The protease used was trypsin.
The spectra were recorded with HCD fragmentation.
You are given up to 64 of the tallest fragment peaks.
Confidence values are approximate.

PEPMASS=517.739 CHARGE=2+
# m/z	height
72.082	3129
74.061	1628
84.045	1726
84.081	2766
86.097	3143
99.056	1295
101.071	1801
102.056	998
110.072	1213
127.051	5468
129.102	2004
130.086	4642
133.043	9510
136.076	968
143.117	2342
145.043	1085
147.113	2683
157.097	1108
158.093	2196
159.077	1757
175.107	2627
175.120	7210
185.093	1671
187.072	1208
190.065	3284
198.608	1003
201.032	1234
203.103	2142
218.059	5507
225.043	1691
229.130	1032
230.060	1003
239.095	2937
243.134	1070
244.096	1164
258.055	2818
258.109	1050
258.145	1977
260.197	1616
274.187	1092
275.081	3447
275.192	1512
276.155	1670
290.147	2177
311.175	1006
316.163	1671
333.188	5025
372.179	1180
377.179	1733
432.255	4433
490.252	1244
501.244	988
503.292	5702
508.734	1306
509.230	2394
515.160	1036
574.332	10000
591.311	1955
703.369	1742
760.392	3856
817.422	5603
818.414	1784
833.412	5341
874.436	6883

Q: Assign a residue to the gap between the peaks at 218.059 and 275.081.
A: Observed difference: 57.022. Matching residue: glycine (G). Residue mass: 57.021.

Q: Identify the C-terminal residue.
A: Arginine, symbol R.

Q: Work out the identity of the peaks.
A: 175.120 y1 +R | 333.188 y3 +SA | 432.255 y4 +V | 503.292 y5 +A | 574.332 y6 +A | 703.369 y7 +E | 760.392 y8 +G | 817.422 y9 +G | 874.436 y10 +G | 218.059 b2 +C[+57.0215]G | 275.081 b3 +G | 158.093 y1-NH3 | 229.130 y2-NH3 | 316.163 y3-NH3 | 133.043 a1 | 190.065 a2 | 508.734 p-H2O^2 | 509.230 p-NH3^2 | 159.077 internal SA | 187.072 internal GE | 258.109 internal GEA | 258.145 internal AVS | 72.082 immonium V | 84.045 immonium E-H2O | 102.056 immonium E

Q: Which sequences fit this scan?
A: C[+57.0215]GGGEAAVSAR
Chance of being right: 99%
Competing matches: none

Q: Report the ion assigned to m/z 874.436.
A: The peak at m/z 874.436 is assigned to y10, which represents the last 10 residues (GGGEAAVSAR), charge 1+.

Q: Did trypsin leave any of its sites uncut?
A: No, none.

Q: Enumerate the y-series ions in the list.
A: y1, y3, y4, y5, y6, y7, y8, y9 and y10.

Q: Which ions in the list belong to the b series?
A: b2 and b3.